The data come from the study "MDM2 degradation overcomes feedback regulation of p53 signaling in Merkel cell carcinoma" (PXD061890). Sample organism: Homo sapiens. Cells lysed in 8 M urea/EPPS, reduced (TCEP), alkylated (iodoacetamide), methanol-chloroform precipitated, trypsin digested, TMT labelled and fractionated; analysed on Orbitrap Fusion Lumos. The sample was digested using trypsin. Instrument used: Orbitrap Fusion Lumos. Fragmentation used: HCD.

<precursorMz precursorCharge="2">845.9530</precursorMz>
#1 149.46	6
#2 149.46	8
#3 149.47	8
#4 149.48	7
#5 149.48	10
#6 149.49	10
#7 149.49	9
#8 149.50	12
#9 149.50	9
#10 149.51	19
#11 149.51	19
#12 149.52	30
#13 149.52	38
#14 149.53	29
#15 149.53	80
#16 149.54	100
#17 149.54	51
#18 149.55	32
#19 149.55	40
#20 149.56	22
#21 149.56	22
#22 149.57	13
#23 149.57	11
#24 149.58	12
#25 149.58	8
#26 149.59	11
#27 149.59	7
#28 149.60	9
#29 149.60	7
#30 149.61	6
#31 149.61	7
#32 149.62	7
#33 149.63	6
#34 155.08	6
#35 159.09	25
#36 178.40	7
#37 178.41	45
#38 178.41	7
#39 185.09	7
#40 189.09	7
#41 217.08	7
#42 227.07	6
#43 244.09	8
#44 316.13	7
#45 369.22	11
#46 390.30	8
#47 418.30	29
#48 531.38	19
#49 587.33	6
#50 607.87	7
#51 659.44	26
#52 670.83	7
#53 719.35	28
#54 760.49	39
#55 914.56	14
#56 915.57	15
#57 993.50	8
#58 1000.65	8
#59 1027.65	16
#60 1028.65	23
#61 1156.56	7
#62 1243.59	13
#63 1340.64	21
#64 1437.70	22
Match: [+304.2071]-IIQTPGLWESEN [0.99]
Modified residues: a TMTpro tag on the N-terminus
Error: +0.9 ppm
Cleavages seen: 6 of 11
Taxon: Homo sapiens
Fragment annotation: imm. W = 159.09, y2-H2O = 244.09, a1 = 390.30, b1 = 418.30, b2 = 531.38, b3 = 659.44, b4 = 760.49, b6 = 914.56, b6 isotope = 915.57, b7 = 1027.65